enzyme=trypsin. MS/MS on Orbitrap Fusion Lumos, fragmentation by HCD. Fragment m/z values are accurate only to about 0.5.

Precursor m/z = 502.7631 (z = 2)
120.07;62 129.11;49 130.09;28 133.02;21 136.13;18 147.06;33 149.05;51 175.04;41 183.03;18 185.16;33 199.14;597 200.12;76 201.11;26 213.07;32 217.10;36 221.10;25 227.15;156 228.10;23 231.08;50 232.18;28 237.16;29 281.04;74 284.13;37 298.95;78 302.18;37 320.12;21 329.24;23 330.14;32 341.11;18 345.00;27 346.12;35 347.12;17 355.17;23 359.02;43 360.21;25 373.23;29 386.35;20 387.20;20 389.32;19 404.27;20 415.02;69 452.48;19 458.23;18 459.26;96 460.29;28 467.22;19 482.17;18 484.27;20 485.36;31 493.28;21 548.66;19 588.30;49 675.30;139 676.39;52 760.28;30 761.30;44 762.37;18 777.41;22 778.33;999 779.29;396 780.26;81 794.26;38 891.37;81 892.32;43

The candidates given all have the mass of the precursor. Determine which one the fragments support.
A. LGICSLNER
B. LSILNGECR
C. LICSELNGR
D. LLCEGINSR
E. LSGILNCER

Candidate C: LICSELNGR. The b and y ion matches total 4 for A, 5 for B, 11 for C, 8 for D and 4 for E.

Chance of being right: 99%
Interpreted peaks:
175.04: y1
199.14: a2
227.15: b2
302.18: a3
330.14: b3
346.12: y3
459.26: y4
460.29: y4 13C
588.30: y5
675.30: y6
676.39: y6 13C
760.28: y7-H2O
761.30: y7-NH3
762.37: y7-NH3 13C
778.33: y7
779.29: y7 13C
891.37: y8
892.32: y8 13C